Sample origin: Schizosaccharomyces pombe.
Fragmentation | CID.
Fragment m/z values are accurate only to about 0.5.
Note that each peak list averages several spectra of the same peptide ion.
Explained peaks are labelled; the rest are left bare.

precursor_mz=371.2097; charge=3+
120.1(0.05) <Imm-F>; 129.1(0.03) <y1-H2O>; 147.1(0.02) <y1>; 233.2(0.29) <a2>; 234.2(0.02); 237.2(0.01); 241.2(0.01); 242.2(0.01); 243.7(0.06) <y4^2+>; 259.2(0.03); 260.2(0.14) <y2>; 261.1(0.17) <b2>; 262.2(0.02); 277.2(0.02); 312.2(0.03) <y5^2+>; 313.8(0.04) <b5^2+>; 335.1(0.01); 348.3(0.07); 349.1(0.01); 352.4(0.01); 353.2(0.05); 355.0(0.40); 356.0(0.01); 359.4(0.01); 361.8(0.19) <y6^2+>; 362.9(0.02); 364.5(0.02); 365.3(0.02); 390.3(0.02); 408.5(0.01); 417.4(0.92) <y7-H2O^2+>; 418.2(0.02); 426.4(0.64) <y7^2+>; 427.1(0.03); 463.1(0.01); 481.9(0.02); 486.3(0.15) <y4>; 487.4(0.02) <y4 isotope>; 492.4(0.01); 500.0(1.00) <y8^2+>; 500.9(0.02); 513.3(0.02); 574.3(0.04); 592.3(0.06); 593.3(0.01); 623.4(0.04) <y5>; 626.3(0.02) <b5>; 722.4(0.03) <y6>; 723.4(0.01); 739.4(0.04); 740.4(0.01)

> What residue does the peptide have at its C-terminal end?
K, lysine.

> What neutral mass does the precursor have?
It is 1110.607 Da, since (m/z − 1.00728) × 3 gives that value.

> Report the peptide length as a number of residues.
It contains 9 residues.

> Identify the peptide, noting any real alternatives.
1. LFEVHPELK: 0.99

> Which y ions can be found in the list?
y1, y2, y4, y5, y6, y7 and y8.

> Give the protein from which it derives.
NADP-specific glutamate dehydrogenase (gdh1, P78804), residues 25 to 33.

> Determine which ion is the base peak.
The ion y8^2+ gives the peak at m/z 500.0; it corresponds to the last 8 residues (FEVHPELK), charge 2+.

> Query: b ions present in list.
b2 and b5.